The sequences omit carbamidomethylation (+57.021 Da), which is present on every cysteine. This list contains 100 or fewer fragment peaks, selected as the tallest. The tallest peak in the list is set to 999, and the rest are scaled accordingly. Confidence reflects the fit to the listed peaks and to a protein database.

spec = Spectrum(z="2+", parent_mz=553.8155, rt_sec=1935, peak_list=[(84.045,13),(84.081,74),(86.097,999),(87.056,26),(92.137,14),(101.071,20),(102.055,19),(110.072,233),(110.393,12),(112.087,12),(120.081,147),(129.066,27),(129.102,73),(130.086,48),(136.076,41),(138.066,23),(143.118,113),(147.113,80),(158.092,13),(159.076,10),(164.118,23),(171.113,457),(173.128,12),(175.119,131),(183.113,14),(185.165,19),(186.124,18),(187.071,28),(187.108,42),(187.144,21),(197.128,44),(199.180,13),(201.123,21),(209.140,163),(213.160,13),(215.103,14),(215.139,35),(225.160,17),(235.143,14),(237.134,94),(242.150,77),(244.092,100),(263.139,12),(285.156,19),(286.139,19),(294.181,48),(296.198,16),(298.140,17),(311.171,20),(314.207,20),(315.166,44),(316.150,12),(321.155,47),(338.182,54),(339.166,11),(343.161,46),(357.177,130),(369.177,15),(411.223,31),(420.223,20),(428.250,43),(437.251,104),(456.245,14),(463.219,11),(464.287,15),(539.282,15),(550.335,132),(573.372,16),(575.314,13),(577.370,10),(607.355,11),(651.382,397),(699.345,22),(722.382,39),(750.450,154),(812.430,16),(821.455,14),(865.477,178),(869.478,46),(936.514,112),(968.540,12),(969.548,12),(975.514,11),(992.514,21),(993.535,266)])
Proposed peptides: {"LGAN[Deamidated]VTIVYR": "high"}
Molecular formula: C50H83N13O15
Monoisotopic mass: 1105.6132 Da
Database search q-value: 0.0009
Protein's organism: Coprothermobacter proteolyticus
Neutral mass: 1105.616 Da
Order taken from the database: none
Explained peaks:
| m/z | ion |
|---|---|
| 86.097 | imm. L/I |
| 101.071 | GA-CO internal |
| 112.087 | imm. R-NH3 |
| 129.066 | GA internal |
| 136.076 | imm. Y |
| 143.118 | a2 |
| 158.092 | y1-NH3 |
| 159.076 | AN[Deamidated]-CO internal |
| 171.113 | b2 |
| 173.128 | VT-CO internal |
| 175.119 | y1 |
| 183.113 | VT-H2O internal |
| 185.165 | IV-CO internal |
| 187.071 | AN[Deamidated] internal |
| 187.108 | N[Deamidated]V-CO internal |
| 187.144 | TI-CO internal |
| 197.128 | TI-H2O internal |
| 201.123 | VT internal |
| 213.160 | IV internal |
| 215.103 | N[Deamidated]V internal |
| 215.139 | TI internal |
| 235.143 | VY-CO internal |
| 242.150 | b3 |
| 244.092 | GAN[Deamidated] internal |
| 263.139 | VY internal |
| 286.139 | AN[Deamidated]V internal |
| 296.198 | VTI-H2O internal |
| 298.140 | N[Deamidated]VT-H2O internal |
| 314.207 | VTI internal |
| 316.150 | N[Deamidated]VT internal |
| 321.155 | y2-NH3 |
| 338.182 | y2 |
| 339.166 | b4-H2O |
| 343.161 | GAN[Deamidated]V internal |
| 357.177 | b4 |
| 420.223 | y3-NH3 |
| 428.250 | a5 |
| 437.251 | y3 |
| 456.245 | b5 |
| 539.282 | b6-H2O |
| 550.335 | y4 |
| 651.382 | y5 |
| 750.450 | y6 |
| 865.477 | y7 |
| 936.514 | y8 |
| 993.535 | y9 |

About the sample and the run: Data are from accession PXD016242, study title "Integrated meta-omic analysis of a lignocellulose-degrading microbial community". Recorded for this sample: organism: SEM1b microbial consortium (Ruminiclostridium thermocellum, Coprothermobacter proteolyticus, Methanothermobacter thermautotrophicus and others); material: cells from culture; medium: spruce cellulose medium; time: 23 h. enzyme=trypsin. Mass spectrometer Q Exactive, fragmentation HCD.